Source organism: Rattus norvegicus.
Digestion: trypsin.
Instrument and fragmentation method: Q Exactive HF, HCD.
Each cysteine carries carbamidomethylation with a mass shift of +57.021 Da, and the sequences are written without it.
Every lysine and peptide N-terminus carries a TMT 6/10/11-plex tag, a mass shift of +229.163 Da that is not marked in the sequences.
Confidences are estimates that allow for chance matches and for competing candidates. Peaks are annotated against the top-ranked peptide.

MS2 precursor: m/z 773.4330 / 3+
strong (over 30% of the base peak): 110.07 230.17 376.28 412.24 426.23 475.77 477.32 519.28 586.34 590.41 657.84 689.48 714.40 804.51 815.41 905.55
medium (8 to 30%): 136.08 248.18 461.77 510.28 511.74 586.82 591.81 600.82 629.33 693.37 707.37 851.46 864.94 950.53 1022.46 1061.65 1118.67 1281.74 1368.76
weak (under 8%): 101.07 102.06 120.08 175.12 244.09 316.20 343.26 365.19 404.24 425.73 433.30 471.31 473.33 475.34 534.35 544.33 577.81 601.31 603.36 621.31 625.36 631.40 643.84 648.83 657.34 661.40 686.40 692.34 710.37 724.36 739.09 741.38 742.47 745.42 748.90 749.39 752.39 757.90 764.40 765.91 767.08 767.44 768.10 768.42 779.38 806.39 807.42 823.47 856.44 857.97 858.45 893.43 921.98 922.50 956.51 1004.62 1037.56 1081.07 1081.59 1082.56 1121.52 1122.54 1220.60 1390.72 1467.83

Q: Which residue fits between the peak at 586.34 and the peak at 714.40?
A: They sit 128.06 apart, and that matches glutamine (Q) (residue mass 128.06).

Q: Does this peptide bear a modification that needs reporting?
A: No, none.

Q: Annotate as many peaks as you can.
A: [(376.28, "y1"), (477.32, "y2"), (590.41, "y3"), (689.48, "y4"), (804.51, "y5"), (905.55, "y6"), (1004.62, "y7"), (1061.65, "y8"), (1118.67, "y9"), (1368.76, "y11"), (1467.83, "y12"), (343.26, "b1"), (471.31, "b2"), (586.34, "b3"), (714.40, "b4"), (851.46, "b5"), (426.23, "b5^2+"), (950.53, "b6"), (475.77, "b6^2+"), (1037.56, "b7"), (519.28, "b7^2+"), (600.82, "b8^2+"), (629.33, "b9^2+"), (657.84, "b10^2+"), (707.37, "b11^2+"), (757.90, "b12^2+"), (815.41, "b13^2+"), (864.94, "b14^2+"), (857.97, "y14-18^2+"), (510.28, "b7-18^2+"), (591.81, "b8-18^2+"), (648.83, "b10-18^2+"), (748.90, "b12-18^2+"), (749.39, "b12-17^2+"), (823.47, "a5"), (244.09, "int QD"), (365.19, "int QHV"), (101.07, "imm. Q"), (110.07, "imm. H"), (136.08, "imm. Y"), (230.17, "whole tag")]

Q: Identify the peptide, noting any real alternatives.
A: LQDQHVSYGGVTDVITK
How sure: very high, 99%
Alternatives: nothing close

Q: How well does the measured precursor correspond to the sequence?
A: Calc. m/z 773.4301, error +3.8 ppm.

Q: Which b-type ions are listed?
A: b1, b2, b3, b4, b5, b6, b7, b8, b9, b10, b11, b12, b13 and b14.

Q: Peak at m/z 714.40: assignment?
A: The peak at m/z 714.40 comes from b4, that is, the first 4 residues (LQDQ), charge 1+.